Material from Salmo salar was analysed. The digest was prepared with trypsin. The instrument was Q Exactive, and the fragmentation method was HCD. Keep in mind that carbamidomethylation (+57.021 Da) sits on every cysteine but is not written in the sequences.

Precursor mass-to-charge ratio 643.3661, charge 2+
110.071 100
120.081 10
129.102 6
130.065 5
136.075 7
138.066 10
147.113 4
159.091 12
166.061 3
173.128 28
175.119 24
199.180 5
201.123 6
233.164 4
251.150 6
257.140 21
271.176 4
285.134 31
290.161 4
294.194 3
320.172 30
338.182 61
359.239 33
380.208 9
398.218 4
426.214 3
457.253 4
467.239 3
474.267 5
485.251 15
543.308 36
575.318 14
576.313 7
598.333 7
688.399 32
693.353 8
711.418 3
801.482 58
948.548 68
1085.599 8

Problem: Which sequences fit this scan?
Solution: SLHFLLTDALR (confident, 99%)

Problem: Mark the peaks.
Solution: 175.119 is y1 | 359.239 is y3 | 474.267 is y4 | 575.318 is y5 | 688.399 is y6 | 801.482 is y7 | 948.548 is y8 | 1085.599 is y9 | 543.308 is y9++ | 201.123 is b2 | 338.182 is b3 | 485.251 is b4 | 598.333 is b5 | 711.418 is b6 | 271.176 is y2-NH3 | 320.172 is b3-H2O | 467.239 is b4-H2O | 173.128 is a2 | 457.253 is a4 | 251.150 is int(LH) | 257.140 is int(HF-CO) | 285.134 is int(HF) | 398.218 is int(LHF) | 110.071 is H immonium | 120.081 is F immonium

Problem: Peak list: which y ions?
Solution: y1, y3, y4, y5, y6, y7, y8 and y9.